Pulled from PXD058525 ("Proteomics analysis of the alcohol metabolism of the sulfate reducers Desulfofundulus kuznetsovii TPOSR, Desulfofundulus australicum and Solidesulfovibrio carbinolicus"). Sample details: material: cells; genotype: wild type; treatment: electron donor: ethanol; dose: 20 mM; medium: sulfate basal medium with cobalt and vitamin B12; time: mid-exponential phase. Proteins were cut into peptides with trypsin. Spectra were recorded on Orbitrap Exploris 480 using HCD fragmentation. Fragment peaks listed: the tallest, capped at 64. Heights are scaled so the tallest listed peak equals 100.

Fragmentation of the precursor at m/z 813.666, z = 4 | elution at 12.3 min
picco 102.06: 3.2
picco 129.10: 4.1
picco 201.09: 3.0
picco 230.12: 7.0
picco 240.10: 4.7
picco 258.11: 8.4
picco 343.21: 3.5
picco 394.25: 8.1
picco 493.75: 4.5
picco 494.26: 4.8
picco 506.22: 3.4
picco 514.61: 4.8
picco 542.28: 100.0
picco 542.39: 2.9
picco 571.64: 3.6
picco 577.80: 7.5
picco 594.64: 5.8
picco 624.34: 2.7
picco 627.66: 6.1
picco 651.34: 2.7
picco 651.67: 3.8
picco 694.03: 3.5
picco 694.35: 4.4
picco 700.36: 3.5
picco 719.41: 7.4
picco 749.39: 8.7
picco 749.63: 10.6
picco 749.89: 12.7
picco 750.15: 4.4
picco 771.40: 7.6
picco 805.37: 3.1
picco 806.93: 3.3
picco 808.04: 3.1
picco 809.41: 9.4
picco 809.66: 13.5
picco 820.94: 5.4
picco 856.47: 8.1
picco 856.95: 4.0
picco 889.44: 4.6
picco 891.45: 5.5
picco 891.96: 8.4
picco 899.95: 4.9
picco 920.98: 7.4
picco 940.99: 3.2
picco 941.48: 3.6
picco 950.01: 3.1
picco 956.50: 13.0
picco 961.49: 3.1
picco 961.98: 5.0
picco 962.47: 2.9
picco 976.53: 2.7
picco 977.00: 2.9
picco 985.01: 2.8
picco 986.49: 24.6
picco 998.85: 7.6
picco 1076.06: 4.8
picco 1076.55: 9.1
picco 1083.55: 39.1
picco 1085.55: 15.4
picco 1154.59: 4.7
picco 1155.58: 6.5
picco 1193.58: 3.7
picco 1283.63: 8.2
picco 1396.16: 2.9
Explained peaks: {"y3": 343.21, "y8": 889.44, "y9": 986.49, "y9^2": 493.75, "y10": 1083.55, "y10^2": 542.28, "y11": 1154.59, "y11^2": 577.80, "y12": 1283.63, "y19^2": 961.49, "y29^3": 998.85, "y29^4": 749.39, "b2": 258.11, "b6": 651.34, "b9": 976.53, "b17^2": 899.95, "b19^2": 985.01, "b2-H2O": 240.10, "b5-NH3": 506.22, "b17-NH3^2": 891.45, "b18-NH3^2": 940.99, "b21-H2O^2": 1076.06, "b21-NH3^2": 1076.55, "a2": 230.12, "prec-NH3^4": 809.41, "int. AE": 201.09, "int. PPAK": 394.25, "imm(E)": 102.06, "prec-NH3^4+i": 809.66, "y19^2+i": 961.98, "y11+i": 1155.58}
Candidates:
  QEPPAKPVEPEKPDAANVAEAPPSDESKPAR	90%
Mods: none
Intensity explained: 64%
Bond coverage: 11 of 30
From protein: Clp protease ClpC (C3Y92_06035, A0A4P6HI48)